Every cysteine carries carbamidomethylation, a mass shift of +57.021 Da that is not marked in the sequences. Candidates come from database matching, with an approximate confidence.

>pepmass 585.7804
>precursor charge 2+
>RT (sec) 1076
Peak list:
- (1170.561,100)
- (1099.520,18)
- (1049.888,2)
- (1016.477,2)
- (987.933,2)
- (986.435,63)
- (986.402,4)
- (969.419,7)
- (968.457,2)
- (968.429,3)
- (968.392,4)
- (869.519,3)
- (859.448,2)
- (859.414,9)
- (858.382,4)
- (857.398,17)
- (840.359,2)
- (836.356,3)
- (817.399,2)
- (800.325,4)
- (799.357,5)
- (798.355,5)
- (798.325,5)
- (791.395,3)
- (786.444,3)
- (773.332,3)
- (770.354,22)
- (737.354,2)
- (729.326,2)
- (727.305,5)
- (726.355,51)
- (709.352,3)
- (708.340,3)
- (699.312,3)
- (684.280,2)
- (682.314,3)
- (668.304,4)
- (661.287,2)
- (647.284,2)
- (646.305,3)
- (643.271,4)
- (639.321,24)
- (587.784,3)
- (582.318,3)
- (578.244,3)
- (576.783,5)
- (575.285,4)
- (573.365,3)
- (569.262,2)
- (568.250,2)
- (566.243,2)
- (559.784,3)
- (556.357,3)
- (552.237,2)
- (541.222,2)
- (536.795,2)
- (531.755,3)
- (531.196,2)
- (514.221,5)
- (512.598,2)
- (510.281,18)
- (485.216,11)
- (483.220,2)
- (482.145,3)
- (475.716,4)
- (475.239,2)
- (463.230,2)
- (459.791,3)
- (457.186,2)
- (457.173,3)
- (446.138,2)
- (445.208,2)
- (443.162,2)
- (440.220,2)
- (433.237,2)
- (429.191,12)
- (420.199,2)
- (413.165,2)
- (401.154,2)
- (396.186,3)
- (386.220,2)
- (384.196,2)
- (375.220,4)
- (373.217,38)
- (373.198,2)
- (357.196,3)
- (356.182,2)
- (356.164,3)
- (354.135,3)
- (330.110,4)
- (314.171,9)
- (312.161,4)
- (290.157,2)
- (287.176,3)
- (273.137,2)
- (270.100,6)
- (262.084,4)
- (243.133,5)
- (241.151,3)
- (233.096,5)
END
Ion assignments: int(LE) (243.133), b3 (314.171), y3 (373.217), y7-18^2+ (420.199), b4 (445.208), y8-17^2+ (485.216), y4 (510.281), precursor-18^2+ (576.783), y5 (639.321), b6-18 (643.271), b6 (661.287), y6-18 (708.340), y6 (726.355), a7 (770.354), b7 (798.355), y7-17 (840.359), y7 (857.398), y8-18 (968.429), y8-17 (969.419), y8 (986.435), y9 (1099.520), precursor (1170.561)
Ranked matches: {"ALEMSEHPTR": "99%"}
Mods: none
Elemental formula: C48H79N15O17S
Mass error: -3.1 ppm
Backbone bonds with an ion: 7 of 9
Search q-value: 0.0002
Protein: Magnesium and cobalt efflux protein corC-like protein (CCNA_00369, A0A0H3C5Q3)
Residues: 48-57
Precursor neutral mass: 1169.546 Da
Peptide ends: one end was not made by the enzyme
Residues the ladder does not order: P8-R10

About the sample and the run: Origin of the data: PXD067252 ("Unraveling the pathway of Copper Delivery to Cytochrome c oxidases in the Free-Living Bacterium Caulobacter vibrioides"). Sampled organism(s): Caulobacter vibrioides NA1000. Conditions of this sample: strain: NA1000; material: whole cells. Proteolysis was carried out with trypsin. The instrument was timsTOF Pro.